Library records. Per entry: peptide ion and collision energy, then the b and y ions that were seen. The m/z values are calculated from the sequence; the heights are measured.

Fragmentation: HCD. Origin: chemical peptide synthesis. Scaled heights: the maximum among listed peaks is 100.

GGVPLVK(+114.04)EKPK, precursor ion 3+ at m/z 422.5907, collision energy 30
115.050 5 b2
147.113 7 y1
214.119 7 b3
244.166 63 y2
311.171 2 b4
372.261 14 y3
421.758 10 y6(2+)
424.255 19 b5
478.300 11 y7(2+)
501.303 21 y4
526.827 100 y8(2+)
560.330 1 b10(2+)
743.441 67 y5
842.509 58 y6
955.594 20 y7
1052.646 2 y8

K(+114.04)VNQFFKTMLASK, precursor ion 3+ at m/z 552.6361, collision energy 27
147.113 17 y1
234.145 18 y2
305.182 11 y3
325.681 2 y6(2+)
342.214 9 b2
389.728 10 y7(2+)
418.266 8 y4
456.257 4 b3
463.262 6 y8(2+)
536.797 8 y9(2+)
549.307 11 y5
554.301 3 b8(2+)
584.315 13 b4
600.826 6 y10(2+)
619.821 3 b9(2+)
650.354 44 y6
657.847 100 y11(2+)
676.363 4 b10(2+)
707.382 44 y12(2+)
711.882 6 b11(2+)
731.383 14 b5
755.398 4 b12(2+)
778.449 20 y7
878.452 13 b6
925.518 13 y8
1072.586 6 y9

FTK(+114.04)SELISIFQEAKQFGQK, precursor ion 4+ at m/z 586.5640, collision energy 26
249.123 2 b2
332.193 1 y3
410.714 5 b6(2+)
441.907 1 y11(3+)
467.256 2 b7(2+)
470.917 1 y12(3+)
479.261 1 y4
491.261 1 b3
508.612 5 y13(3+)
532.280 3 y9(2+)
578.293 1 b4
605.814 30 y10(2+)
607.320 2 y5
662.356 16 y11(2+)
699.044 4 y17(3+)
705.872 100 y12(2+)
707.336 8 b5
732.727 2 y18(3+)
733.048 3 b18(3+)
762.414 23 y13(2+)
806.452 1 y7
818.956 3 y14(2+)
820.420 29 b6
933.504 3 b7
935.495 2 y8
1020.536 1 b8

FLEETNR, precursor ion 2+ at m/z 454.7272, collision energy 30
175.119 4 y1
261.160 13 b2
289.162 2 y2
381.193 2 y6(2+)
390.210 12 y3
519.245 23 b4
648.295 100 y5
761.379 21 y6

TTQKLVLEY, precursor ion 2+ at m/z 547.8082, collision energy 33
182.081 100 y1
203.103 20 b2
311.124 8 y2
331.161 5 b3
336.208 2 b6(2+)
392.750 2 b7(2+)
424.208 4 y3
457.271 1 b8(2+)
459.256 9 b4
572.340 26 b5
671.409 39 b6
764.455 7 y6
784.493 20 b7
892.514 7 y7
913.535 8 b8

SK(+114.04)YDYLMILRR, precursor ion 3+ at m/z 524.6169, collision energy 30
175.119 3 y1
330.177 3 b2
482.792 12 y7(2+)
493.241 1 b3
540.305 14 y8(2+)
621.837 100 y9(2+)
742.906 3 y10(2+)

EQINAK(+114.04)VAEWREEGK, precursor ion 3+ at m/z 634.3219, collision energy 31
147.113 6 y1
204.134 20 y2
258.108 32 b2
333.177 4 y3
371.193 3 b3
402.704 12 y6(2+)
462.219 2 y4
467.225 11 y7(2+)
502.743 20 y8(2+)
549.283 3 b9(2+)
552.278 22 y9(2+)
556.273 1 b5
618.321 7 y5
673.347 35 y10(2+)
708.865 52 y11(2+)
765.887 100 y12(2+)
804.400 18 y6
822.429 66 y13(2+)
877.926 4 b14(2+)
886.458 2 y14(2+)
933.442 12 y7
1004.480 30 y8
1103.548 17 y9
1416.723 1 y11

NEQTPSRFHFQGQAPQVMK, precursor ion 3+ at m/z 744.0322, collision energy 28
244.093 29 b2
278.153 14 y2
372.151 14 b3
473.199 29 b4
549.260 29 b9(2+)
686.823 29 b11(2+)
709.356 14 y12(2+)
779.363 14 b13(2+)
814.882 29 b14(2+)
858.450 29 y8
879.449 100 y15(2+)
927.438 29 b16(2+)
929.973 43 y16(2+)
976.972 14 b17(2+)
986.509 29 y9
994.002 43 y17(2+)

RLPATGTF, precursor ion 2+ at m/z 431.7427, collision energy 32
166.086 100 y1
267.134 17 y2
270.192 24 b2
349.203 2 b7(2+)
425.203 1 y4
438.282 43 b4
539.330 35 b5
596.352 65 b6
697.399 37 b7

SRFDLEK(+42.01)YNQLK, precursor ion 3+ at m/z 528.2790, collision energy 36
147.113 18 y1
244.140 6 b2
260.197 12 y2
388.255 3 y3
391.209 3 b3
418.237 3 y6(2+)
502.298 24 y4
506.236 100 b4
619.320 40 b5
665.362 43 y5
748.362 31 b6
835.467 19 y6
918.468 16 b7

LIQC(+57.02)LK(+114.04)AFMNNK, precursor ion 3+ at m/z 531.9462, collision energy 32
147.113 11 y1
227.175 28 b2
261.156 26 y2
327.157 3 y5(2+)
355.234 12 b3
375.199 34 y3
483.745 13 y7(2+)
506.239 50 y4
515.265 15 b4
540.287 8 y8(2+)
620.302 12 y9(2+)
628.349 6 b5
653.308 61 y5
684.332 12 y10(2+)
724.345 100 y6
740.874 7 y11(2+)
870.487 2 b6
966.483 23 y7
1079.567 8 y8
1239.597 9 y9

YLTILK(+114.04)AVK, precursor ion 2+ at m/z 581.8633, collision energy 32
147.113 8 y1
246.181 4 y2
277.155 26 b2
317.218 8 y3
378.202 10 b3
393.266 1 y6(2+)
443.790 2 y7(2+)
500.332 1 y8(2+)
559.356 21 y4
672.440 41 y5
785.524 24 y6
886.572 100 y7
999.656 11 y8

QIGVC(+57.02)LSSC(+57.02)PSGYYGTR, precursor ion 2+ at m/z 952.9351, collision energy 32
175.119 8 y1
242.150 17 b2
299.171 17 b3
333.188 12 y3
398.240 11 b4
496.251 16 y4
659.315 4 y5
716.336 4 y6
803.368 7 y7
900.421 73 y8
1060.452 34 y9
1147.484 51 y10
1234.516 100 y11
1347.600 37 y12
1507.630 62 y13
1606.699 4 y14
1663.720 46 y15

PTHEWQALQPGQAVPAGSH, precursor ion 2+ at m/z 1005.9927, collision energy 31
156.077 21 y1
243.109 5 y2
300.130 11 y3
336.167 4 b3
371.167 5 y4
465.209 17 b4
468.220 100 y5
567.289 7 y6
638.326 5 y7
651.289 8 b5
722.852 1 b13(2+)
779.347 12 b6
823.406 3 y9
850.384 17 b7
906.942 2 y17(2+)
920.458 34 y10
963.468 18 b8
1048.517 2 y11
1091.527 33 b9
1161.601 3 y12
1232.638 4 y13
1245.601 1 b11
1373.660 2 b12
1444.697 3 b13
1543.765 8 b14
1546.776 3 y15